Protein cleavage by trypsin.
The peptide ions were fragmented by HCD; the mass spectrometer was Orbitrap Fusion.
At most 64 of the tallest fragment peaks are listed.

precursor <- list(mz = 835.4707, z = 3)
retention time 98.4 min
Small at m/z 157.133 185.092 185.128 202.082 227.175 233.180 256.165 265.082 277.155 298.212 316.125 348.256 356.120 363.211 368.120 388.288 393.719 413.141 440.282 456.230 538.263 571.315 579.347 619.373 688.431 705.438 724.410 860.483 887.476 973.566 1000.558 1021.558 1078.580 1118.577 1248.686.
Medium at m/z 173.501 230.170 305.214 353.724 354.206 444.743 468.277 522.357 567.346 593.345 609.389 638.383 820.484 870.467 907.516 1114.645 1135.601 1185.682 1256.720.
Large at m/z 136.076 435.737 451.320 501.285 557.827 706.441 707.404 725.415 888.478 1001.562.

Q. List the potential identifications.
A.
- (tmtpro)-YVASYLLAALGGNSNPSAK(tmtpro) (confidence 0.99)

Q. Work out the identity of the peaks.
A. y1 (451.320), y2 (522.357), y3 (609.389), y4 (706.441), y4^2+ (353.724), y5 (820.484), y6 (907.516), y7 (1021.558), y8 (1078.580), y9 (1135.601), y10 (1248.686), b1 (468.277), b2 (567.346), b3 (638.383), b4 (725.415), b5 (888.478), b6 (1001.562), b7 (1114.645), b8 (1185.682), b9 (1256.720), y4-H2O (688.431), y9-NH3 (1118.577), b4-H2O (707.404), b5-H2O (870.467), a1 (440.282), a5 (860.483), a6 (973.566), int(LA-CO) (157.133), int(PS) (185.092), int(LA) (185.128), int(NS) (202.082), int(LL) (227.175), int(LAA) (256.165), int(YL) (277.155), int(LLA) (298.212), int(NSN) (316.125), Imm-Y (136.076), intact tag (305.214)

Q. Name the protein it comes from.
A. Large ribosomal subunit protein P2 (Rplp2, P02401), residues 3 to 21 (other genes whose proteins hold it: 2).

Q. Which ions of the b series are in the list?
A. b1, b2, b3, b4, b5, b6, b7, b8 and b9.

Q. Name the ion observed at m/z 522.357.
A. m/z 522.357 represents y2, namely the last 2 residues (AK), charge 1+.